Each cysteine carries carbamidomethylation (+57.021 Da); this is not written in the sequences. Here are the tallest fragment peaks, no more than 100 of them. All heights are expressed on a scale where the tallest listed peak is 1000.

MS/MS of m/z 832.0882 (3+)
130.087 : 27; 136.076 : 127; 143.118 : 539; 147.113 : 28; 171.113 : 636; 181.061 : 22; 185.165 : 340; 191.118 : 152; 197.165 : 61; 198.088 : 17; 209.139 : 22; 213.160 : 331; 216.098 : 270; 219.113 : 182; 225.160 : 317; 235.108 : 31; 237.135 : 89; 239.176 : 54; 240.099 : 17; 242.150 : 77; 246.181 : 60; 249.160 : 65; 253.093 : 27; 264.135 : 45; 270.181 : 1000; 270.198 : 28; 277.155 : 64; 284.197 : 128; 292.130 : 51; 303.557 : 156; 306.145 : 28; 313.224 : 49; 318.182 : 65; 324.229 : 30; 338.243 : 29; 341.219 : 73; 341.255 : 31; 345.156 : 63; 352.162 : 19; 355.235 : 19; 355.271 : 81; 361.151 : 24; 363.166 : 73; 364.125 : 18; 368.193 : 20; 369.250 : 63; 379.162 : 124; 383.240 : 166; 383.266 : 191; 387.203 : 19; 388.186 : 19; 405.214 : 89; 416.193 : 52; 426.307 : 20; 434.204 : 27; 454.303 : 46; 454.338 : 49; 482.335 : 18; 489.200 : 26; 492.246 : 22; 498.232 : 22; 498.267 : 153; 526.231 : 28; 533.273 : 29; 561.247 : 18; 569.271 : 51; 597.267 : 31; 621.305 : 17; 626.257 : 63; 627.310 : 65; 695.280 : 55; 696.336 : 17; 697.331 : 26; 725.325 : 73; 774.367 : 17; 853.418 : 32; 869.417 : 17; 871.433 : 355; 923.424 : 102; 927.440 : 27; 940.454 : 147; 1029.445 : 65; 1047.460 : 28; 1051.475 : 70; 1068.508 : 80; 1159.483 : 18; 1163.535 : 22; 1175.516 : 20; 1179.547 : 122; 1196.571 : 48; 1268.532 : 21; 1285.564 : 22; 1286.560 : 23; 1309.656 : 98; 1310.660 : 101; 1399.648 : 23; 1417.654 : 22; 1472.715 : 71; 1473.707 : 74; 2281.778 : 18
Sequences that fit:
- GLVLVAFSQYLQQCP(+15.99)FEDHVK - 70%
- anything else - 30%
Neutral mass: 2493.243 Da
Fragment matches:
- y_1, 147.113
- y_2, 246.181
- y_3, 383.240
- y_4, 498.267
- y_5, 627.310
- y_8, 1047.460
- y_9, 1175.516
- b_2, 171.113
- b_3, 270.181
- b_4, 383.266
- b_5, 482.335
- y_1-NH3, 130.087
- y_7-H2O, 869.417
- y_8-H2O, 1029.445
- y_10-H2O, 1285.564
- a_2, 143.118
- a_4, 355.271
- a_5, 454.338
- int LVA, 284.197
- int AFS, 306.145
- int VAF, 318.182
- int FSQ-H2O, 345.156
- int DHV, 352.162
- int SQY-H2O, 361.151
- int FSQ, 363.166
- int SQY, 379.162
- int QYL, 405.214
- int AFSQ, 434.204
- int SQYL, 492.246
- int FSQY, 526.231
- int QYLQ, 533.273
- Y immonium, 136.076
- y_10-H2O M+1, 1286.560

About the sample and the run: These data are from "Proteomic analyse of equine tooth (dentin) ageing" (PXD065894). The sample derives from Equus caballus. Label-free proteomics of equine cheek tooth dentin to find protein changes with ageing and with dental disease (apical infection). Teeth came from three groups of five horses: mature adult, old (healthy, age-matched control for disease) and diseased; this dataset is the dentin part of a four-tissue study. Sample details: material: dentin. Digest: trypsin. Note that the instrument was Q Exactive HF.